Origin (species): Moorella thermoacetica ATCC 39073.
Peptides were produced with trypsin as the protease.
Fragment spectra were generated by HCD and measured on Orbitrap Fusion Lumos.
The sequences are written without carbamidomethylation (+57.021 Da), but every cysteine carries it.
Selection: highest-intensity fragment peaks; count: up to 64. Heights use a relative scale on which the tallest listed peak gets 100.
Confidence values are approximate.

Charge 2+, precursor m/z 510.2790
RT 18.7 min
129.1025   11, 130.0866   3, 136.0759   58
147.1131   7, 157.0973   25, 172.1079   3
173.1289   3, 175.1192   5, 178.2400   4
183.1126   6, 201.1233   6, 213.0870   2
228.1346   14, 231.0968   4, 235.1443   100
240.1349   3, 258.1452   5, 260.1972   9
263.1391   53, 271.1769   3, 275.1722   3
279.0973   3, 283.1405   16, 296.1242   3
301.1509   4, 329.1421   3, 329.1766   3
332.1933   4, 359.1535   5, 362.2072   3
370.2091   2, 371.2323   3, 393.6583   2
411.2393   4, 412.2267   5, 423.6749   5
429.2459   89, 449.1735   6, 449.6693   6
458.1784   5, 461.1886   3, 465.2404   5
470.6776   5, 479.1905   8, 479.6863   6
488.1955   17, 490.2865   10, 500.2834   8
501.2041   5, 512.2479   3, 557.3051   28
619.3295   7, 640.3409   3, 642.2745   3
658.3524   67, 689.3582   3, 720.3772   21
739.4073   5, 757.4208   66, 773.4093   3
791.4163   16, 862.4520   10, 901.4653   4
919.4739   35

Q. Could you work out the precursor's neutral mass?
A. 1018.543 Da = 2 × (m/z − 1.00728).

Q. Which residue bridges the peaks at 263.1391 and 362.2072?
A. For a gap of 99.0681, the match is valine (V), with residue mass 99.0684.

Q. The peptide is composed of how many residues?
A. The peptide is 10 residues long.

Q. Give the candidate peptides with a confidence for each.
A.
  VYVTGAPGQK [0.99]

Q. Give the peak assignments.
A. {"y1-H2O": 129.10, "y1-NH3": 130.09, "imm(Y)": 136.08, "y1": 147.11, "internal-VT-CO": 173.13, "internal-VT-H2O": 183.11, "internal-VT": 201.12, "a2": 235.14, "y2-NH3": 258.15, "b2": 263.14, "y2": 275.17, "internal-PGQ": 283.14, "y3": 332.19, "b3": 362.21, "y8-H2O²⁺": 370.21, "y4": 429.25, "y5": 500.28, "y6": 557.31, "y7-H2O": 640.34, "y7": 658.35, "y8-H2O": 739.41, "y8": 757.42}
Likely also present: VGAATETELK (2+), giving b2 157.10, b3 228.13, y2 260.20, y4 490.29, y5 619.33, y6 720.38, y7 791.42, y8 862.45, y9 919.47